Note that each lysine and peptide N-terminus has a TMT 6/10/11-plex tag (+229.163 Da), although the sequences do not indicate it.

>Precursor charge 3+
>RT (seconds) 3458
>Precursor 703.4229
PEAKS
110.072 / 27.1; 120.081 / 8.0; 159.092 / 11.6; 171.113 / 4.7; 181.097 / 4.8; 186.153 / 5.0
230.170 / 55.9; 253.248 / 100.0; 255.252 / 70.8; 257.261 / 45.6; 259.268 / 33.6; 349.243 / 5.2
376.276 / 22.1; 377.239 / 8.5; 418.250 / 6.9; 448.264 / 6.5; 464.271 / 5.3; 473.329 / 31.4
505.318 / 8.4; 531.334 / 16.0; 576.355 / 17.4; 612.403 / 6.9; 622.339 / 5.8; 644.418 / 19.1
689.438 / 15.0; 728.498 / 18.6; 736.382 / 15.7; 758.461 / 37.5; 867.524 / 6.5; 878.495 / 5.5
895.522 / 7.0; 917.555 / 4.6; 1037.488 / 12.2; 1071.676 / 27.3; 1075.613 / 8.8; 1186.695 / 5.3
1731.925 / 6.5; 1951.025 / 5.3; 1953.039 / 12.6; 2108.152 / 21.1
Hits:
1. TSLLNHPTLNVIAEK - 99%
PTMs: only the fixed ones; Calculated mass: 2107.2407 Da; Cleavages seen: 9 of 14; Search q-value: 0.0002; Residues the ladder does not order: T1-S2, P7-V11
Annotated peaks:
230.17  intact tag
758.46  b5
110.07  immonium H
376.28  y1
644.42  b4
576.36  y3
531.33  b3
689.44  y4
1075.61  b8-H2O
505.32  y2
895.52  b6
418.25  b2
448.26  b6^2+
867.52  a6
878.50  b6-NH3
Probably co-isolated: FSTGNWDTLEVRPK, 3+, precursor 703.39. Ions: b2 464.27, y2 473.33, b4 622.34, y4 728.50, b5 736.38, b7 1037.49, y7 1071.68, y8 1186.70, y13 1731.93

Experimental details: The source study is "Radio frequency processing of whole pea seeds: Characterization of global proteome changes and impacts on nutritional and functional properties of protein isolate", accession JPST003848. Sample organism: Lathyrus oleraceus subsp. oleraceus. The sample: material: seed protein isolate. Proteolytic enzyme: trypsin. Spectra were acquired on Q Exactive.